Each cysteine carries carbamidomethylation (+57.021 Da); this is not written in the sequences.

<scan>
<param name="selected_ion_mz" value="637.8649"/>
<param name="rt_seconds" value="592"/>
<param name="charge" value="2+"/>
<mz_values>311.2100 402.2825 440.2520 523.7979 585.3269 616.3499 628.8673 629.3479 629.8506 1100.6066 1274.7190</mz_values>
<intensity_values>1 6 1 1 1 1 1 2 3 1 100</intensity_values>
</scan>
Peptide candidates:
#1 ASAGTITRDKVR (about even, 60%)
Explained peaks:
402.2825 → y_3
1100.6066 → b_11
628.8673 → precursor-H2O++
629.3479 → precursor-NH3++
1274.7190 → precursor

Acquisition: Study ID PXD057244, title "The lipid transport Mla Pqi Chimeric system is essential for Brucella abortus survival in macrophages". Sample: Brucella abortus. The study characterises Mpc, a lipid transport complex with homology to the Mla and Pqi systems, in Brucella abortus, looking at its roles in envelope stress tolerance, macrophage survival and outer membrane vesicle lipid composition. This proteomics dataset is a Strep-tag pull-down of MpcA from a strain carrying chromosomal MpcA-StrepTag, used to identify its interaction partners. Sample details: material: cell lysate; extract: Strep-tag affinity pull-down of MpcA (MagStrep XT beads). Proteins were cut into peptides with trypsin. The instrument used was timsTOF Pro.